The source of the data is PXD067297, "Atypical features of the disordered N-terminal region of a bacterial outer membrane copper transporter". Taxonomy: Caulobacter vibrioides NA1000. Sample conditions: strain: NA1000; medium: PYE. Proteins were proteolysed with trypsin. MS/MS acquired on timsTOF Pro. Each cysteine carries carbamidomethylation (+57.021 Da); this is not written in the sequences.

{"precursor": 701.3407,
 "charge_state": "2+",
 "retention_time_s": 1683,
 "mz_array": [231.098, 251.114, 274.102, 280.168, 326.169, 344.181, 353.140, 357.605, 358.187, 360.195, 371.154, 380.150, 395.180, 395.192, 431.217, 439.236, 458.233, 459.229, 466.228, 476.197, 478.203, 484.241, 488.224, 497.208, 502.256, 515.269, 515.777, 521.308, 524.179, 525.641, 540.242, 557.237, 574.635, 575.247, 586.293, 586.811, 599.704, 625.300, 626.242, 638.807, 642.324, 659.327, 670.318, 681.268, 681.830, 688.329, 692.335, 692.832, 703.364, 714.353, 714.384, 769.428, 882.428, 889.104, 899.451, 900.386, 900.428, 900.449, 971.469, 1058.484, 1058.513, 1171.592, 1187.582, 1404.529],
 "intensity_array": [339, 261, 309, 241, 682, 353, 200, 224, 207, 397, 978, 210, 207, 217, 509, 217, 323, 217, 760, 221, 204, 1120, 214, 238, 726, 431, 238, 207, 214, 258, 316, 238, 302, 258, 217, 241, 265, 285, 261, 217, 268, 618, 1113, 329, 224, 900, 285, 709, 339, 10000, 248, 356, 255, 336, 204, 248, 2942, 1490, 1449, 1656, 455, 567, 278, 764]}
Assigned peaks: 360.195 is y3 +GQR, 714.353 is y6 +PEQ, 900.428 is y7 +W, 971.469 is y8 +A, 1058.513 is y9 +S, 1171.592 is y10 +L, 586.293 is y10 2+, 231.098 is b2 +ET, 344.181 is b3 +L, 431.217 is b4 +S, 502.256 is b5 +A, 688.329 is b6 +W, 882.428 is y7-H2O, 326.169 is b3-H2O, 484.241 is b5-H2O, 670.318 is b6-H2O, 692.335 is parent-H2O 2+, 692.832 is parent-NH3 2+, 540.242 is internal PEQGQ
Candidate: ETLSAWPEQGQR
Match confidence: 99%
Molecular formula: C60H92N18O21
Precursor mass error: -1.1 ppm
Bonds covered: 6 of 11
Protein's organism: Caulobacter vibrioides
Precursor neutral mass: 1400.667 Da